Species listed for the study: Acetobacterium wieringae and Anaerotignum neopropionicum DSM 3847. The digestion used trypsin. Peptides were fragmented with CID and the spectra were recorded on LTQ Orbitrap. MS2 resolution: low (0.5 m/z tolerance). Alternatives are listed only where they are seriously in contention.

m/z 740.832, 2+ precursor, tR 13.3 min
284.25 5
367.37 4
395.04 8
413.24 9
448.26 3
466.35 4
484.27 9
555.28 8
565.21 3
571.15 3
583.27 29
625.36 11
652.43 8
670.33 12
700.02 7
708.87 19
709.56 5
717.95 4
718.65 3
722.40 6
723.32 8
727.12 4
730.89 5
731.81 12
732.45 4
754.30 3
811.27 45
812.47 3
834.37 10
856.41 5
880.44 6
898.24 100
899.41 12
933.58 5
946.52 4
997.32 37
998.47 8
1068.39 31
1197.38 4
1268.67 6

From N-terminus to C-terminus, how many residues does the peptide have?
Its length is 14 residues.

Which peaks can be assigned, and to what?
ion	m/z
y5	625.36
y6	754.30
y7	811.27
y8	898.24
y9	997.32
y10	1068.39
y11	1197.38
y12	1268.67
b3	284.25
b4	413.24
b5	484.27
b6	583.27
b7	670.33
b9	856.41
y8-H2O	880.44
b4-H2O	395.04
b5-H2O	466.35
b6-H2O	565.21
b7-H2O	652.43
a6	555.28
precursor-H2O²⁺	731.81
y7 13C	812.47
y8 13C	899.41
y9 13C	998.47

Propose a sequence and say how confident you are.
PDAEAVSGETM[+15.9949]TEK
Confidence in the match: 0.99

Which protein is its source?
Aldehyde ferredoxin oxidoreductase family protein (ydhV_3, A0A1F2PH26, Acetobacterium wieringae), residues 265 to 278; the same sequence is also encoded elsewhere (other genes: 1).